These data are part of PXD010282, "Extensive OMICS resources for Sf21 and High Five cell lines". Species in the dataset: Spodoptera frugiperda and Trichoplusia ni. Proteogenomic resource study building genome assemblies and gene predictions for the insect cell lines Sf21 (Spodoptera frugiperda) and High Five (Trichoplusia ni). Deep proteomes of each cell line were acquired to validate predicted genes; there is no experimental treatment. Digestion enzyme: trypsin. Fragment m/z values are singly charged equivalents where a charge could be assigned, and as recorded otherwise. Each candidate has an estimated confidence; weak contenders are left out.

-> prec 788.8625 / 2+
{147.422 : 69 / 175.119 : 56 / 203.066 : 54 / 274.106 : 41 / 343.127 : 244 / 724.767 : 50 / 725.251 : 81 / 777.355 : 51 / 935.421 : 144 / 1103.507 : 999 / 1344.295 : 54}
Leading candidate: DSASLPASAC[Carbamidomethyl]AGWQR - 90%
Molecular formula: C65H101N21O23S
Error: +0.3 ppm
Backbone bonds with an ion: 6 of 14
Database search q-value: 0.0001
Source protein: Inhibitor of Bruton tyrosine kinase (LOC113505014, A0A7E5WT48)
Protein positions: 725-739
Species: Trichoplusia ni
Residues the ladder does not order: D1-S2, S4-L5, P6-A7, S8-A9, C10-Q14
Identified fragments: 175.119 y1 | 777.355 y6 | 935.421 y8 | 1103.507 y10 | 203.066 b2 | 274.106 b3 | 343.127 b4-H2O